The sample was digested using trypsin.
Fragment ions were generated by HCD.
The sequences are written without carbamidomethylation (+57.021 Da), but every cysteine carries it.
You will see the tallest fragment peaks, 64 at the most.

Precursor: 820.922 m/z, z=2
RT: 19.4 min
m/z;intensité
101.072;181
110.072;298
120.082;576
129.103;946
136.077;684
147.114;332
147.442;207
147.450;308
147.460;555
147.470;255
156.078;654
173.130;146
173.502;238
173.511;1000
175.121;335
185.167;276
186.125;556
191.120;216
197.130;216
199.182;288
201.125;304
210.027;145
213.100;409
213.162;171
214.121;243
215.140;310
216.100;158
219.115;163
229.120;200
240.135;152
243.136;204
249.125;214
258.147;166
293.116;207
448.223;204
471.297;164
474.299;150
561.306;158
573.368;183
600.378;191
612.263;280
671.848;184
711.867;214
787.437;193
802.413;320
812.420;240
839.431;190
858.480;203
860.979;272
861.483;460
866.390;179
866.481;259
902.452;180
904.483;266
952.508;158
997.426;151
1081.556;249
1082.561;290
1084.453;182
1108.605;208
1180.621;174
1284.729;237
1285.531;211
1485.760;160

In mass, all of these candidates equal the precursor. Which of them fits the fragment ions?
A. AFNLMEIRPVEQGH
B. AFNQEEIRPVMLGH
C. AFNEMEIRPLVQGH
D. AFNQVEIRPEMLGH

Answer: D, AFNQVEIRPEMLGH.

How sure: 0.99
Peak identities: y1 156.078 | y2 213.100 | y7 839.431 | y8 952.508 | y9 1081.556 | y10 1180.621 | y12^2 711.867 | b2 219.115 | b7 802.413 | b13 1485.760 | a2 191.120 | imm. Q 101.072 | imm. H 110.072 | imm. F 120.082 | y9 isotope 1082.561